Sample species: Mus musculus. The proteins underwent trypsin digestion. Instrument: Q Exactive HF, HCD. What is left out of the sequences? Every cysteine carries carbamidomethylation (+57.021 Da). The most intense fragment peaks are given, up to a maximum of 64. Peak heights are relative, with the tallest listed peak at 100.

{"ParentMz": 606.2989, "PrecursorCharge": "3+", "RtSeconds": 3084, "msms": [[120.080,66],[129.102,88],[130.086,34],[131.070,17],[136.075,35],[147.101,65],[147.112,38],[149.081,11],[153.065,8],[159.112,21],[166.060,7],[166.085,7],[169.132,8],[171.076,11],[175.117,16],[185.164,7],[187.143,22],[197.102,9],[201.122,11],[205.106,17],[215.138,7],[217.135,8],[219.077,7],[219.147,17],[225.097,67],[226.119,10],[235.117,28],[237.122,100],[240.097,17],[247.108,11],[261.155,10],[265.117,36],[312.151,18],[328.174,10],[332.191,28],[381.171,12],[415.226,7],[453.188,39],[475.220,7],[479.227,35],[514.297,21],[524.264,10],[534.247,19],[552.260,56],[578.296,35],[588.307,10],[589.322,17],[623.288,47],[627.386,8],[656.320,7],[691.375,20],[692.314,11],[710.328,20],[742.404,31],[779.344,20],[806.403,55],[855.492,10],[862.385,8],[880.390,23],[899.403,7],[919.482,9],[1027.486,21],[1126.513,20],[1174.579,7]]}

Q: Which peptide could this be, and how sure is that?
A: HSPMVASSTLDIVM[Oxidation]ANK
Confidence: near certain

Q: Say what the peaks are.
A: 129.102 [y1-H2O+], 130.086 [y1-NH3+], 147.112 [y1+], 187.143 [int(TL-CO)], 197.102 [a2+], 215.138 [int(TL)], 219.077 [int(M[Oxidation]A)], 225.097 [b2+], 247.108 [int(VM[Oxidation])], 261.155 [y2+], 312.151 [b6++], 332.191 [y3+], 415.226 [y4-CH4SO+], 453.188 [b4+], 475.220 [int(DIVM[Oxidation])], 479.227 [y4+], 514.297 [y5-CH4SO+], 524.264 [a5+], 534.247 [b5-H2O+], 552.260 [b5+], 578.296 [y5+], 623.288 [b6+], 691.375 [y6+], 692.314 [b7-H2O+], 710.328 [b7+], 742.404 [y7-CH4SO+], 779.344 [b8-H2O+], 806.403 [y7+], 855.492 [y8-CH4SO+], 880.390 [b9-H2O+], 919.482 [y8+], 1126.513 [b11+]

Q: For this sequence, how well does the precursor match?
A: Computed m/z 606.3026, giving -6.1 ppm error.

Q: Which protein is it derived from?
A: Ribonucleoside-diphosphate reductase large subunit (Rrm1, P07742), residues 112 to 128.